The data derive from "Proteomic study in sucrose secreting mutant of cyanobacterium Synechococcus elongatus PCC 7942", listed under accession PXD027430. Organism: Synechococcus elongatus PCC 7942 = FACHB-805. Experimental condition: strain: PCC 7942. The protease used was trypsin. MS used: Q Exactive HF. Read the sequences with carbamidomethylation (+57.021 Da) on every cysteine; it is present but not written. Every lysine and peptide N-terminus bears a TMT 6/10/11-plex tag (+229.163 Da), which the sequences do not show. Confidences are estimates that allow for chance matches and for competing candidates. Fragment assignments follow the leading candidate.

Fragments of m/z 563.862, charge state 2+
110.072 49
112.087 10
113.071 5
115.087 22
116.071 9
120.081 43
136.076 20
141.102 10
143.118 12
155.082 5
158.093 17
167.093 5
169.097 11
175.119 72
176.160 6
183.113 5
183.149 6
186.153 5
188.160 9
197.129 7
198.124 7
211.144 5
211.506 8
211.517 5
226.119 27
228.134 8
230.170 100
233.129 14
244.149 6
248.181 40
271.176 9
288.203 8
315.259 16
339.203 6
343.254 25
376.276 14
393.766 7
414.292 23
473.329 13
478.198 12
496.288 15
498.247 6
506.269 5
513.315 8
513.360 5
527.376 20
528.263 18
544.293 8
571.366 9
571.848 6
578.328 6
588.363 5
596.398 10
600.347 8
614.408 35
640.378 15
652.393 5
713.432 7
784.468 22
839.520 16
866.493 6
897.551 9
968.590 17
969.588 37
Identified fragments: {"112.087": "R-17 immonium", "158.093": "y(1)-17", "175.119": "y(1)", "230.170": "intact tag", "271.176": "y(2)-17", "288.203": "y(2)", "315.259": "a(1)", "339.203": "int PQI", "343.254": "b(1)", "414.292": "b(2)", "496.288": "y(4)-17", "513.315": "y(4)", "527.376": "b(3)", "596.398": "b(4)-18", "600.347": "y(5)", "614.408": "b(4)", "713.432": "y(6)", "784.468": "y(7)", "839.520": "b(6)"}
Peptide matches:
1) LAISPQIR	99%
Elemental formula: C48[13C]4H92N13[15N]O13 | Calculated monoisotopic mass: 1125.7073 Da | Bonds covered: 6 of 7 | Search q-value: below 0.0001 | Source protein: Heat shock protein DnaJ-like (Synpcc7942_0812, Q31Q25) | Protein positions: 112-119 | Measured neutral mass: 1125.709 Da | Stretches of unproven order: P5-Q6